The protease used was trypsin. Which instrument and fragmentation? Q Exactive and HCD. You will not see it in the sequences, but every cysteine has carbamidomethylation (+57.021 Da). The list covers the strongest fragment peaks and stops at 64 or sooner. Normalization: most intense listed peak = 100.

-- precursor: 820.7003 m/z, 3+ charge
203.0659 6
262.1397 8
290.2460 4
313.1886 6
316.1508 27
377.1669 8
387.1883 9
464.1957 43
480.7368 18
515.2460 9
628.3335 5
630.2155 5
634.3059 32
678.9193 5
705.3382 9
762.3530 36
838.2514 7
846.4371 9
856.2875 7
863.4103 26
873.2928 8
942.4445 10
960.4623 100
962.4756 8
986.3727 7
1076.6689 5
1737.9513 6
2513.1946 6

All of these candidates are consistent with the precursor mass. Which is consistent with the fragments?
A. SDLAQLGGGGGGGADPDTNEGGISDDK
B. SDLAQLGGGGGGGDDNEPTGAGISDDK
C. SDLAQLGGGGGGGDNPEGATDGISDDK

Best fit: B
The b and y ions that match come to 9 for A, 14 for B and 9 for C.

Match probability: 99%
Fragment ions: 960.4623 is y10, 464.1957 is y4, 762.3530 is y8, 634.3059 is y6, 316.1508 is b3, 863.4103 is y9, 480.7368 is y10^2, 942.4445 is y10-18, 387.1883 is b4, 705.3382 is y7, 515.2460 is b5, 262.1397 is y2, 377.1669 is y3, 313.1886 is internal LAQ, 203.0659 is b2, 628.3335 is b6